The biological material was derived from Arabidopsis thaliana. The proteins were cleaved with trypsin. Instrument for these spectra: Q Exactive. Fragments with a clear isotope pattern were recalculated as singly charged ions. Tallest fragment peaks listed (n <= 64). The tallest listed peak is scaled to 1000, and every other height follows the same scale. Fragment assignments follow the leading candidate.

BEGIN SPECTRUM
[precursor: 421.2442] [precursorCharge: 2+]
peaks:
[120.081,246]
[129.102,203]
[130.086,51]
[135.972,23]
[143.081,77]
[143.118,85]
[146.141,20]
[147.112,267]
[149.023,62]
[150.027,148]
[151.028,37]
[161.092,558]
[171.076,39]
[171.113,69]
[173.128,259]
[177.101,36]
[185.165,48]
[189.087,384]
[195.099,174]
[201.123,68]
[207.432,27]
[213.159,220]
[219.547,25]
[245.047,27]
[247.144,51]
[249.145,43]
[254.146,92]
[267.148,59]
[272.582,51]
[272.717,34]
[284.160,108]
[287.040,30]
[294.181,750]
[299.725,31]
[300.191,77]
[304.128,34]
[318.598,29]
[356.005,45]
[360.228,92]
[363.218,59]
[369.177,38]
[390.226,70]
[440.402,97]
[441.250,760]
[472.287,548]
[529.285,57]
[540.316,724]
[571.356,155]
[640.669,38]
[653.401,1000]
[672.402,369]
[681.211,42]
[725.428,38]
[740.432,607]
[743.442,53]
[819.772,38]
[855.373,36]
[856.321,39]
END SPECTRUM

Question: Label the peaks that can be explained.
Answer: y(1) +K (147.11), y(2) +F (294.18), y(3) +F (441.25), y(4) +V (540.32), y(5) +L (653.40), y(6) +S (740.43), b(2) +TS (189.09), y(1)-H2O (129.10), y(1)-NH3 (130.09), b(2)-H2O (171.08), b(3)-H2O (284.16), a(2) (161.09), internal-SL-CO (173.13), internal-LV-CO (185.17), internal-SL (201.12), internal-LV (213.16), internal-VF (247.14), internal-SLV (300.19), internal-LVF (360.23), Imm-F (120.08)

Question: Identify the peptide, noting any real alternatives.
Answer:
#1 TSLVFFK (confidence 0.99)

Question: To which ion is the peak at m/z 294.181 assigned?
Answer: The ion at m/z 294.181 is y(2), corresponding to the last 2 residues (FK), charge 1+.